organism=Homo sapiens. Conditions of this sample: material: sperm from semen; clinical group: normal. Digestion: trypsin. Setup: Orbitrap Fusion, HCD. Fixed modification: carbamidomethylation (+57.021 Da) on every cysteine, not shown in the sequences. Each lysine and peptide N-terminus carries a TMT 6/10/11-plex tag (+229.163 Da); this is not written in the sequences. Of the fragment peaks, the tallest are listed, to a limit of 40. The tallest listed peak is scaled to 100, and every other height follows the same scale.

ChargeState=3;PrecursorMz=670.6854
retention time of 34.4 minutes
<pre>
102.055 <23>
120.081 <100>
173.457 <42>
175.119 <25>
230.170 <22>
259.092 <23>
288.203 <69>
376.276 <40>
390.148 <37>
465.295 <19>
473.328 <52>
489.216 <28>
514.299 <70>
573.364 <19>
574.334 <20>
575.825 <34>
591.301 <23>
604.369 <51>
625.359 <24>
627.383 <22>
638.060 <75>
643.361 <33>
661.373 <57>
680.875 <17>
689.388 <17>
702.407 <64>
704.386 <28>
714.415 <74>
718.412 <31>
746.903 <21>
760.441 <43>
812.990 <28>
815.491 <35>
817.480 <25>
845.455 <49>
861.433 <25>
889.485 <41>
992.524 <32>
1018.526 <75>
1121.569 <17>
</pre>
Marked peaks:
102.055	immonium E
120.081	immonium F
175.119	y1
230.170	intact tag
259.092	int(EE)
288.203	y2
514.299	y4
627.383	y5
643.361	b5-18
661.373	b5
714.415	y6
760.441	b6
845.455	y7
889.485	b7
992.524	y8
1018.526	b8
1121.569	y9
Call: SGSLSVEEFMSLPELR
ID confidence: 99%
Monoisotopic mass: 2009.0342 Da
Matched intensity: 51%
Cleavages seen: 10 of 15
Neutral mass: 2009.034 Da
Stretches of unproven order: S1-S5, P13-E14